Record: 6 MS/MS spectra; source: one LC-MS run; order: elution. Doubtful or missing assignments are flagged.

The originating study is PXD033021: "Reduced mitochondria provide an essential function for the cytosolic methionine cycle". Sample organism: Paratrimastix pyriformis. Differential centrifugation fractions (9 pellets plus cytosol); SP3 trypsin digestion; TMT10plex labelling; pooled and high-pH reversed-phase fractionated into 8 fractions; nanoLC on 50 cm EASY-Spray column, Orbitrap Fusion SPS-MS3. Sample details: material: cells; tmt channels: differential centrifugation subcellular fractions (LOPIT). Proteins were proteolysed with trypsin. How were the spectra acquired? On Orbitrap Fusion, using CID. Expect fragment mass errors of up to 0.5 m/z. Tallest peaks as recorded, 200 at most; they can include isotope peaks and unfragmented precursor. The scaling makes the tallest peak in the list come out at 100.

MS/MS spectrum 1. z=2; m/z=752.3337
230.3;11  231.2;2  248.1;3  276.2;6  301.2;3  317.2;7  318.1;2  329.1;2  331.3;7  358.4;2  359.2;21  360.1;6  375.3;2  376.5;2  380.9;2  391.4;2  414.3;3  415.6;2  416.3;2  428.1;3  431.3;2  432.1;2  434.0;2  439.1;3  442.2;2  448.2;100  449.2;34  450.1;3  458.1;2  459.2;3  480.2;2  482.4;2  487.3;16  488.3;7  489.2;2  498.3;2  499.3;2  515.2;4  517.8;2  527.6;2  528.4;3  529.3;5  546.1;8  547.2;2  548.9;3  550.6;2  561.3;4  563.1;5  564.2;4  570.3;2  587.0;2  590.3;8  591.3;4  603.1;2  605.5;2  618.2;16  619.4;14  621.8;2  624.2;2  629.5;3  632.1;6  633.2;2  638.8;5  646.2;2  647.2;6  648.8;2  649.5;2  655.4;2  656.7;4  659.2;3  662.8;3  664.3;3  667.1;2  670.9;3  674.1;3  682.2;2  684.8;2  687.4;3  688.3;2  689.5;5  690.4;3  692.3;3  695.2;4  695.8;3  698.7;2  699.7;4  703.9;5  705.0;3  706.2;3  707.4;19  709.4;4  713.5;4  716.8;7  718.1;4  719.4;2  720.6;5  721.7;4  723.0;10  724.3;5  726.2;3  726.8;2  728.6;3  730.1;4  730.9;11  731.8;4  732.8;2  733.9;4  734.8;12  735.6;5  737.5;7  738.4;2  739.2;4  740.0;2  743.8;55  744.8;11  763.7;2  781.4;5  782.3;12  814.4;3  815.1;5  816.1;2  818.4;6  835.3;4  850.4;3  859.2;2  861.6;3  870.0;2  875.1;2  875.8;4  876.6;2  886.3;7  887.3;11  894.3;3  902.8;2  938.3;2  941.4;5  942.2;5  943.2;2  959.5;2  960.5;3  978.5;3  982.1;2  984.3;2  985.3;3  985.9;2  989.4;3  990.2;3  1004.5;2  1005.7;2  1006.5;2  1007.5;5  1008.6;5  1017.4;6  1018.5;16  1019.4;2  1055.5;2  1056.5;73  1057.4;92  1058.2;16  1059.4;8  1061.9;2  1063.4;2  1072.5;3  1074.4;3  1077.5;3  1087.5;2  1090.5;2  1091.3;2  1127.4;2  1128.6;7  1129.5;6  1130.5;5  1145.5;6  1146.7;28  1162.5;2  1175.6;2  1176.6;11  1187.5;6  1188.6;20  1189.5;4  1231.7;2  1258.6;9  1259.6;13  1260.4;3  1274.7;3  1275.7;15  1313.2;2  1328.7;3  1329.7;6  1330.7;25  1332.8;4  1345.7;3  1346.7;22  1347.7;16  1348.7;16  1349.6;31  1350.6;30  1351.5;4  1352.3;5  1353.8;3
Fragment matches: 317.2 y3; 359.2 b1; 360.1 b1 13C; 448.2 y4; 449.2 y4 13C; 459.2 a2; 487.3 b2; 488.3 b2 13C; 590.3 a3; 618.2 b3; 723.0 y6; 781.4 b4; 886.3 y7; 941.4 b5; 1017.4 y8; 1056.5 b6; 1145.5 y9; 1187.5 b7; 1258.6 b8; 1329.7 b9
Likeliest peptide: (tmt)-EQMYC(cam)DMAAR (99%)
Elemental formula: C58[13C]4H99N16[15N]O20S3 | Intensity explained: 26% | Bond coverage: 9 of 9 | Observed mass: 1502.653 Da

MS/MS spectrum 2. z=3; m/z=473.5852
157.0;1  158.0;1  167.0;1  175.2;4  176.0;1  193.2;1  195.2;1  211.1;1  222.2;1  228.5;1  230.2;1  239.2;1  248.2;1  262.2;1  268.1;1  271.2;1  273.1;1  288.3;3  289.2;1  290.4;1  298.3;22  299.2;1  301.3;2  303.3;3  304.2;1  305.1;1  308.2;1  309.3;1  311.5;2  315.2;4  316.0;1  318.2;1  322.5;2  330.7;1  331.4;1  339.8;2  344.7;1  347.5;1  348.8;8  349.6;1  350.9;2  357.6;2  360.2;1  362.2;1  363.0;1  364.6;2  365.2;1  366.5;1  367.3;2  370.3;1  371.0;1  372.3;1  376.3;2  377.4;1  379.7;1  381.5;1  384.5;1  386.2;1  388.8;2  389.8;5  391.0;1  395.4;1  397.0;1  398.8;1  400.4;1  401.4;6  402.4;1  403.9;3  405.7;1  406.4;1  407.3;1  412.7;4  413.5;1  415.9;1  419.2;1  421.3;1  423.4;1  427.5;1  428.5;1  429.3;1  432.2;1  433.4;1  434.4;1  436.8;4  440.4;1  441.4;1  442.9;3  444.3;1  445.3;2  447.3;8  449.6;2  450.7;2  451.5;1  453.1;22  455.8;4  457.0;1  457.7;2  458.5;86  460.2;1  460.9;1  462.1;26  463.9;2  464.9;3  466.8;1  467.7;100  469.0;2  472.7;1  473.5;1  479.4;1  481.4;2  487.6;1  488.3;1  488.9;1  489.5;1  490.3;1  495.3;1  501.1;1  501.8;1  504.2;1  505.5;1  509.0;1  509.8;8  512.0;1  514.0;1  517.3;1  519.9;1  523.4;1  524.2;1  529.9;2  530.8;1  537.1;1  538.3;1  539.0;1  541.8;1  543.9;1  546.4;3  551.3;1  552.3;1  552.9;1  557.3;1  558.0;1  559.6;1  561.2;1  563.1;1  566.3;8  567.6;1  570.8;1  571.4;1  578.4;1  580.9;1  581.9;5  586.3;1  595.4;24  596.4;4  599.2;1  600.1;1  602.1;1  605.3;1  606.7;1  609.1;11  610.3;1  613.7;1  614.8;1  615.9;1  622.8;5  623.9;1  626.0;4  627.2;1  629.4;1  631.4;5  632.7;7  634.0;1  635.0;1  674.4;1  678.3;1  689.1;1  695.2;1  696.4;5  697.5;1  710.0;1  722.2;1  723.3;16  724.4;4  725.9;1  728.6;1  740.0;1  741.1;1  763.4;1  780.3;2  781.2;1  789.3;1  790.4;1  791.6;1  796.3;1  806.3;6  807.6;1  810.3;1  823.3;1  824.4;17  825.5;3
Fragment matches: 175.2 y1; 288.3 y2; 298.3 y5 2+; 348.8 y6 2+; 401.4 y3; 402.4 y3 13C; 412.7 b5 2+; 458.5 y4; 467.7 precursor-H2O 3+; 481.4 b6 2+; 509.8 b7 2+; 566.3 b8 2+; 595.4 y5; 596.4 y5 13C; 622.8 b9 2+; 696.4 y6; 697.5 y6 13C; 723.3 b4; 724.4 b4 13C; 824.4 b5; 825.5 b5 13C
Likeliest peptide: (tmt)-AC(cam)FN(deam)THGLIR (45%); something else (55%)
Observed mass: 1417.734 Da

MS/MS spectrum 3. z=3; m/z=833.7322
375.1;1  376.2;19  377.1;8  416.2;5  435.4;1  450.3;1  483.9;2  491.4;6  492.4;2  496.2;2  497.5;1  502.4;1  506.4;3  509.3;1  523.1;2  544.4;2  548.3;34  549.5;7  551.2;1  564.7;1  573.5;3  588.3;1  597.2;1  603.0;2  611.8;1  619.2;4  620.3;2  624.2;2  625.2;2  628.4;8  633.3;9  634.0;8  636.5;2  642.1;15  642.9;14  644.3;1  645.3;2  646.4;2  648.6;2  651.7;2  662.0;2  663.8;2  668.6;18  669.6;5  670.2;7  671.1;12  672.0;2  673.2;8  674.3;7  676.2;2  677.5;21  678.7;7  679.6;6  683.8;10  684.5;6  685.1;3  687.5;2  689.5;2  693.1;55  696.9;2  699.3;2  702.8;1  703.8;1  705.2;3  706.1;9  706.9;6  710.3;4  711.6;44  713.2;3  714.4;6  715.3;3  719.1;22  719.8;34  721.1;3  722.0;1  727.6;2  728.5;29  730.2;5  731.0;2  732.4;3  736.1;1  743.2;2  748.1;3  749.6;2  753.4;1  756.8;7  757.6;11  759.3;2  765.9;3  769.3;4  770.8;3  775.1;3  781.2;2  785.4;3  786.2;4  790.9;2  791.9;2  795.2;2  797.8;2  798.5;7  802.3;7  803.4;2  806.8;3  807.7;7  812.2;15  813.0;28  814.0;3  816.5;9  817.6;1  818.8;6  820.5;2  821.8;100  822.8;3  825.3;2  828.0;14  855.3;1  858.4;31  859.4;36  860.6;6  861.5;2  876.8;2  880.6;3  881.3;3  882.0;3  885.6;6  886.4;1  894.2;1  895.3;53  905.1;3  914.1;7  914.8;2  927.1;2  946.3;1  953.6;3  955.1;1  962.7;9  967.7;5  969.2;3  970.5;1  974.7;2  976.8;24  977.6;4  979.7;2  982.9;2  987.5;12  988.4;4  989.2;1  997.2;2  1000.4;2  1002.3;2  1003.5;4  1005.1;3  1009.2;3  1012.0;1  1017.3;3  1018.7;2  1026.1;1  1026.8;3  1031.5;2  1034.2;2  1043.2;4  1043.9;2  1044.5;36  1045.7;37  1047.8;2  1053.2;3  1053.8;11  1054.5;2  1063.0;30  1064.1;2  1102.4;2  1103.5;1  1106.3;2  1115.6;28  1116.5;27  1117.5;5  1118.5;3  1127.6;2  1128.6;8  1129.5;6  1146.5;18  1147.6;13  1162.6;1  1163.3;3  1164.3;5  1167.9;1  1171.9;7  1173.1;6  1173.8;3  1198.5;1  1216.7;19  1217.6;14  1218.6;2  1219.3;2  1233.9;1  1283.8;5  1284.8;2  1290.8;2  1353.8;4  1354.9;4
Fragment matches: 376.2 y1; 416.2 b2; 491.4 y2; 492.4 y2 13C; 548.3 y3; 633.3 b9-H2O 2+; 673.2 b4; 677.5 y10 2+; 683.8 b10-H2O 2+; 693.1 b10 2+; 711.6 y4; 821.8 b13 2+; 828.0 precursor-H2O 3+; 858.4 y5; 859.4 b6; 860.6 b6 13C; 895.3 b14 2+; 976.8 b15 2+; 987.5 y6; 988.4 y6 13C; 1044.5 y7; 1045.7 b7; 1115.6 y8; 1146.5 b8; 1147.6 b8 13C; 1216.7 y9; 1217.6 y9 13C; 1353.8 y10; 1354.9 y10 13C
Likeliest peptide: (tmt)-GEQ(deam)QGEWTHTAGEFYGDK(tmt) (60%); (tmt)-GEQQ(deam)GEWTHTAGEFYGDK(tmt) (40%)
Observed mass: 2498.175 Da

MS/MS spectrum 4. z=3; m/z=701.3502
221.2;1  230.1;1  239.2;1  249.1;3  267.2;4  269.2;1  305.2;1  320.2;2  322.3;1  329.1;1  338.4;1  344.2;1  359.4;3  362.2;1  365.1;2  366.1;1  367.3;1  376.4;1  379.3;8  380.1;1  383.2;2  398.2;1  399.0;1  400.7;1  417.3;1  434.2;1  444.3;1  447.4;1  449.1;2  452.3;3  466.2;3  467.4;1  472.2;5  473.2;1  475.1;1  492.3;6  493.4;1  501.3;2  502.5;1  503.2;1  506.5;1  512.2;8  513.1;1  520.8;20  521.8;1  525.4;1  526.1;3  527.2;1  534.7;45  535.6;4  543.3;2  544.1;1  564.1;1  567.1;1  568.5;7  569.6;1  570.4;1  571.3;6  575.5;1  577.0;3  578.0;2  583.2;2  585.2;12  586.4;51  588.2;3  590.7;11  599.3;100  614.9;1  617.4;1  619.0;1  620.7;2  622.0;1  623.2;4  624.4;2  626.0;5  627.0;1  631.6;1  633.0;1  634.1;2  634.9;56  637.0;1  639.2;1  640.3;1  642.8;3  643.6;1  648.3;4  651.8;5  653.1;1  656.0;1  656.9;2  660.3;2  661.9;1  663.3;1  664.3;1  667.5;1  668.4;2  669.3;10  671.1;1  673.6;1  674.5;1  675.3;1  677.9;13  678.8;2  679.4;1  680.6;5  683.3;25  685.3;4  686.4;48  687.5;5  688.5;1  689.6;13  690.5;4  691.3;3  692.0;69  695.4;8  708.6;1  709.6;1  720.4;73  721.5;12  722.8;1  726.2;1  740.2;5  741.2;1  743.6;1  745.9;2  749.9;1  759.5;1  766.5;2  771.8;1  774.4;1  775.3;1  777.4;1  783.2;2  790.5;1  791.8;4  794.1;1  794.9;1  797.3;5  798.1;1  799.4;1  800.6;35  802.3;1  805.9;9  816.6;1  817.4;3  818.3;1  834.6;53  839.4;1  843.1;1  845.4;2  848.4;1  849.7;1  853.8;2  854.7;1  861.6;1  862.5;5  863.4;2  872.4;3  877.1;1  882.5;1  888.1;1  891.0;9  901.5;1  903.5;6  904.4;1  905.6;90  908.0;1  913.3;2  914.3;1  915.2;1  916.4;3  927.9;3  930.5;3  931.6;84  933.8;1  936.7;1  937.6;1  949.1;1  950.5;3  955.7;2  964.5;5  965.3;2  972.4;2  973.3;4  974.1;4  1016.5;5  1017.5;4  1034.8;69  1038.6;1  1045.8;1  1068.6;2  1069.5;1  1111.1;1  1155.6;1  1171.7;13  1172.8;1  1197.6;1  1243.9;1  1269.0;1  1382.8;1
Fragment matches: 359.4 b1; 379.3 y3; 380.1 y3 13C; 534.7 b7 2+; 586.4 y10 2+; 590.7 b8-H2O 2+; 599.3 b8 2+; 626.0 b9-H2O 2+; 634.9 b9 2+; 683.3 b10-H2O 2+ or b10-NH3 2+; 692.0 b10 2+; 720.4 y6; 721.5 y6 13C; 800.6 b5; 805.9 b12 2+; 834.6 y7; 862.5 b13 2+; 891.0 b14 2+; 905.6 y8; 931.6 b6; 1034.8 y9; 1068.6 b7; 1069.5 b7 13C; 1171.7 y10; 1172.8 y10 13C
Likeliest peptide: (tmt)-Q(deam)LVDNMHEANPMLGFR (99%)
Elemental formula: C88[13C]4H145N24[15N]O27S2 | Intensity explained: 66% | Bond coverage: 10 of 15 | Observed mass: 2101.029 Da

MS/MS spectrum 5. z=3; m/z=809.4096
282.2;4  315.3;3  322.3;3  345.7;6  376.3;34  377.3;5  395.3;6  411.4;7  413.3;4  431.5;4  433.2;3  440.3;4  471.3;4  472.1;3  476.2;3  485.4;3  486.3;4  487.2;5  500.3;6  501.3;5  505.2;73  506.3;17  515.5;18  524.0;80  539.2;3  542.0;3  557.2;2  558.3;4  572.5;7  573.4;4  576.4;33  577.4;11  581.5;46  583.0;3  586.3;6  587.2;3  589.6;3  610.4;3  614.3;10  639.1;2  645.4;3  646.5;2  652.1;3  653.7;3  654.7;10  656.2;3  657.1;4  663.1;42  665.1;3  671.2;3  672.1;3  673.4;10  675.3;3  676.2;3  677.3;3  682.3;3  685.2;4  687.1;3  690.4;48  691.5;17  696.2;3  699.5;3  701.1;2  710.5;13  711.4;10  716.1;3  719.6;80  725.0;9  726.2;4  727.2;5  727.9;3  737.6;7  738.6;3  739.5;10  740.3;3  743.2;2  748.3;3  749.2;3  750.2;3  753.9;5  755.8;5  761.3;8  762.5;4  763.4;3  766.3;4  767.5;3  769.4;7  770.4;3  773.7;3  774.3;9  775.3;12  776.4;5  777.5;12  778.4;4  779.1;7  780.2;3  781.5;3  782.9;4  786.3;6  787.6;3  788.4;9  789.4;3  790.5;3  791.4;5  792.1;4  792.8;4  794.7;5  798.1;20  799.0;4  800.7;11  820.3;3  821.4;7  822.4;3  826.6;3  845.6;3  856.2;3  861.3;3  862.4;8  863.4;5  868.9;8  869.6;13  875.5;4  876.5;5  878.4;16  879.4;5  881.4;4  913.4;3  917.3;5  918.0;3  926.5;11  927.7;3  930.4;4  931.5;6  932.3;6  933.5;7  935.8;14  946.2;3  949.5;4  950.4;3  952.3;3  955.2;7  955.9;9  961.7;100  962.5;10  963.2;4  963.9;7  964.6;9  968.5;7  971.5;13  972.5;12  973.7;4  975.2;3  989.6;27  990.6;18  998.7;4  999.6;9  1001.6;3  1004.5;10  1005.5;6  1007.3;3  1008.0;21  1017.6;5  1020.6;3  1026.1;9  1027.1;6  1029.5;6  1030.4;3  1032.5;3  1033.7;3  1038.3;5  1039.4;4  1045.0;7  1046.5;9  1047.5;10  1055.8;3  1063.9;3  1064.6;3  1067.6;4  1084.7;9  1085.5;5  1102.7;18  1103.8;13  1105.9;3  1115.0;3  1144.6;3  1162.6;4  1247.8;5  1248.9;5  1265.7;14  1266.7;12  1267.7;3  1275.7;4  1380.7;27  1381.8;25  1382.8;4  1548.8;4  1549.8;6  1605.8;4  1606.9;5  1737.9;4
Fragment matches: 282.2 b3-H2O; 376.3 y1; 377.3 y1 13C; 413.3 b4; 500.3 b5; 505.2 y2; 506.3 y2 13C; 524.0 y8 2+; 576.4 y3; 577.4 y3 13C; 581.5 y9 2+; 663.1 y10 2+; 673.4 y4-NH3; 690.4 y4; 691.5 y4 13C; 710.5 y11-H2O 2+; 719.6 y11 2+; 739.5 b14 2+; 769.4 b8; 770.4 b8 13C; 775.3 b15 2+; 826.6 b9; 878.4 y6; 879.4 y6 13C; 935.8 y15 2+; 949.5 y7; 950.4 y7 13C; 961.7 b19 2+; 971.5 b10-H2O; 989.6 b10; 990.6 b10 13C; 1026.1 b20 2+; 1046.5 y8; 1102.7 b11; 1103.8 b11 13C; 1265.7 b12; 1266.7 b12 13C; 1380.7 b13; 1381.8 b13 13C; 1548.8 b15; 1605.8 b16
Likeliest peptide: VVTISGPDGYIYDPAGMNAEK(tmt) (99%)
Elemental formula: C105[13C]4H169N24[15N]O35S | Intensity explained: 53% | Bond coverage: 16 of 20 | Observed mass: 2425.207 Da

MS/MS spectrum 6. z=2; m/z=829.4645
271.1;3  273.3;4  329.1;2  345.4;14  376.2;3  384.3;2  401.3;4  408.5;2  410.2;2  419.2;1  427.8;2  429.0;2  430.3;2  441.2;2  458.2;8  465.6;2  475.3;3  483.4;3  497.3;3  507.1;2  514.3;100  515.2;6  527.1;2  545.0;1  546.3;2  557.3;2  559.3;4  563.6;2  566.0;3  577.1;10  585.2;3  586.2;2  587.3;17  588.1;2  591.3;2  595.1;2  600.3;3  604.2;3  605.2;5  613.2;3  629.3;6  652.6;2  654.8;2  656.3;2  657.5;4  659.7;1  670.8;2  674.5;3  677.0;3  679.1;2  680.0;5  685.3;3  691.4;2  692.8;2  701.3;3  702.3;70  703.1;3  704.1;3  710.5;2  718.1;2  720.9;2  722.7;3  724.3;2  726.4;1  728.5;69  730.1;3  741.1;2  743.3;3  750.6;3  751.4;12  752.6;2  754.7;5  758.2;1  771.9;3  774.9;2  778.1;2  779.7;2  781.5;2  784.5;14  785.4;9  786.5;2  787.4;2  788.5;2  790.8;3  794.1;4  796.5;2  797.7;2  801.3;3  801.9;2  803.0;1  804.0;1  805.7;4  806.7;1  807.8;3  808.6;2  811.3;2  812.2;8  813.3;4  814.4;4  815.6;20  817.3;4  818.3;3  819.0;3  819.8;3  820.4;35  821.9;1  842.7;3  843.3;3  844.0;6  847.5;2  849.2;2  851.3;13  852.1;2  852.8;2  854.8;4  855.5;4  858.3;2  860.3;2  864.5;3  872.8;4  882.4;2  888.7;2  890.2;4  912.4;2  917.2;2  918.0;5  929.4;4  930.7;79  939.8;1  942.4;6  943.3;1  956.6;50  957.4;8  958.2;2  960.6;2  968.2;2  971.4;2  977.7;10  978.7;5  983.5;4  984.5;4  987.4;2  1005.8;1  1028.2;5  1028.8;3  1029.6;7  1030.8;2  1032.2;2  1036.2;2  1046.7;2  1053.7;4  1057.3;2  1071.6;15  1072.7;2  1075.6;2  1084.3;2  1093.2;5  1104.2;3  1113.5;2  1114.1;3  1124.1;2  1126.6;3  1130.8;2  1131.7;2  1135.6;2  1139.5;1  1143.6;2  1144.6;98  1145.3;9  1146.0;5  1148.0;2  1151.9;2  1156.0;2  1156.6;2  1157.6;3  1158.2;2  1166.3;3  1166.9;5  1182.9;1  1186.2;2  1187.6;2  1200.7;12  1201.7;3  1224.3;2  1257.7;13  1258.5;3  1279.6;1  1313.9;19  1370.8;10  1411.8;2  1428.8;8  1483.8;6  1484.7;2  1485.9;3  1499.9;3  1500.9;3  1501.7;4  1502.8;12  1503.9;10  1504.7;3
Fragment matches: 345.4 b1; 384.3 y3-NH3; 401.3 y3; 458.2 b2; 514.3 y4; 515.2 y4 13C; 559.3 a3; 587.3 b3; 588.1 b3 13C; 685.3 b4-NH3; 702.3 b4; 703.1 b4 13C; 728.5 y6; 815.6 b5; 820.4 precursor-H2O 2+; 912.4 b6-H2O; 930.7 b6; 956.6 y8; 957.4 y8 13C; 1029.6 b7; 1030.8 b7 13C; 1053.7 y9-H2O; 1071.6 y9; 1072.7 y9 13C; 1126.6 b8-H2O; 1144.6 b8; 1200.7 y10; 1201.7 y10 13C; 1257.7 b9; 1258.5 b9 13C; 1313.9 y11; 1370.8 b10; 1483.8 b11; 1484.7 b11 13C
Likeliest peptide: (tmt)-DLQ(deam)DIDVDLLIR (99%)
Elemental formula: C70[13C]4H125N16[15N]O25 | Intensity explained: 58% | Bond coverage: 11 of 11 | Observed mass: 1656.914 Da